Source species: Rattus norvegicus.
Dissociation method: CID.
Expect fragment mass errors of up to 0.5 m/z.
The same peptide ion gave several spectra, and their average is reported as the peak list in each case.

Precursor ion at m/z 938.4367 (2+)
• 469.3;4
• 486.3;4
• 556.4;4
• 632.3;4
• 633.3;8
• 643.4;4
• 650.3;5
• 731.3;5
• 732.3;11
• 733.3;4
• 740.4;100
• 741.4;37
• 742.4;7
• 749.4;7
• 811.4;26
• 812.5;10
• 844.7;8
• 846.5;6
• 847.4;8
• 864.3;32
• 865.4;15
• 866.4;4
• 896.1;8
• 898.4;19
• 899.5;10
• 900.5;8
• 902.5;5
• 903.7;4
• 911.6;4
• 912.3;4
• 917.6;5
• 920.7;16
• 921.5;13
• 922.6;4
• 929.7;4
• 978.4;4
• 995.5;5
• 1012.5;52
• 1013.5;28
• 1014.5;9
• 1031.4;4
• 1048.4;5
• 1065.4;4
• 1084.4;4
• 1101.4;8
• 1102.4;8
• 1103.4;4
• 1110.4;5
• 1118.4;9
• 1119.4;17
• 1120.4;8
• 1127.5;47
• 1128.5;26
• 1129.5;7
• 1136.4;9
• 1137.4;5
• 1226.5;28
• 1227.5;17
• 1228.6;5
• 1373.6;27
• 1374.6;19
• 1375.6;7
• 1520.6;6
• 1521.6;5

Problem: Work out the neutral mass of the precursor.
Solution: 1874.859 Da, from (m/z − 1.00728) × 2.

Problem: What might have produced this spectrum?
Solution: PGNSFFVDNSAPSSFFR
Est. probability: 99%
Other possibilities: none

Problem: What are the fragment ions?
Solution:
469.3  y3
486.3  b5-NH3
556.4  y4
632.3  b6-H2O
633.3  b6-NH3
643.4  y5
650.3  b6
731.3  b7-H2O
732.3  b7-NH3
733.3  b7-NH3 M+1
740.4  y6
741.4  y6 M+1
749.4  b7
811.4  y7
812.5  y7 M+1
847.4  b8-NH3
864.3  b8
865.4  b8 M+1
898.4  y8
899.5  y8 M+1
978.4  b9
995.5  y9-NH3
1012.5  y9
1013.5  y9 M+1
1048.4  b10-NH3
1065.4  b10
1110.4  y10-NH3
1118.4  b11-H2O
1119.4  b11-NH3
1120.4  b11-NH3 M+1
1127.5  y10
1128.5  y10 M+1
1136.4  b11
1137.4  b11 M+1
1226.5  y11
1227.5  y11 M+1
1373.6  y12
1374.6  y12 M+1
1520.6  y13
1521.6  y13 M+1

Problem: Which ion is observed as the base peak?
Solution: mz=740.4; ion=y6; description=the last 6 residues (PSSFFR), charge 1+

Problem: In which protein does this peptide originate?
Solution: Kynurenine/alpha-aminoadipate aminotransferase, mitochondrial (Aadat, Q64602), residues 383 to 399.

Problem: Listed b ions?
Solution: b6, b7, b8, b9, b10 and b11.